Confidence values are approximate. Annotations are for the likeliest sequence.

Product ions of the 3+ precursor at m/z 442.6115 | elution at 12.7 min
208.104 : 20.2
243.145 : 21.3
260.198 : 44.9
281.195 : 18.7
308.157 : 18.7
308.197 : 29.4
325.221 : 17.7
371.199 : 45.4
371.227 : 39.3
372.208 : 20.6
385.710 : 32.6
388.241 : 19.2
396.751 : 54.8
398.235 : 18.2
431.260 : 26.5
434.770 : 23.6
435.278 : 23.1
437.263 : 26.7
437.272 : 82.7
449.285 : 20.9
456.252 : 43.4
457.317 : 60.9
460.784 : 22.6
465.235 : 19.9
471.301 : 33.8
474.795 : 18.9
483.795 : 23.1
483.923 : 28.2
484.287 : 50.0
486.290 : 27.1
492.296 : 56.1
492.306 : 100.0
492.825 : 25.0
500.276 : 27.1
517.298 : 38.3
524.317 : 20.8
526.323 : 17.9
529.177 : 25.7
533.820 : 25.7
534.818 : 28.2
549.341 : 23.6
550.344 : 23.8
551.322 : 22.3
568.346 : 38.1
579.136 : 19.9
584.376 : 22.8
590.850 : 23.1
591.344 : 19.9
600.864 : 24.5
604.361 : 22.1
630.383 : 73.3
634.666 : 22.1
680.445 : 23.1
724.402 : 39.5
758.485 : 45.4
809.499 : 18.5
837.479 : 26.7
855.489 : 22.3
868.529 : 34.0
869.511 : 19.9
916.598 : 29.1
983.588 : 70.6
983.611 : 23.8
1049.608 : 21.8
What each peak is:
260.198 y2
325.221 b3-H2O
371.227 y3-H2O
396.751 b7-NH3^2+
434.770 y7-H2O^2+
460.784 b8-NH3^2+
492.296 y8^2+
500.276 y4-NH3
517.298 y4
533.820 b9^2+
551.322 b5-NH3
568.346 b5
590.850 y10-NH3^2+
630.383 y5
724.402 internal-PQKIQE
758.485 y6
868.529 y7-H2O
869.511 y7-NH3
983.588 y8
1049.608 b9-NH3
Interpretation: KTLPQKIQELK
Match confidence: 0.99
Other candidates: none
Modifications: none; Elemental formula: C60H108N16O17; Intensity explained: 37%; Bonds covered: 5 of 10; Observed mass: 1324.813 Da

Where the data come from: Sample: Mus musculus. Sample conditions: material: liver; extract: endogenous peptide extract. No protease was used to prepare these peptides. The instrument used was timsTOF HT.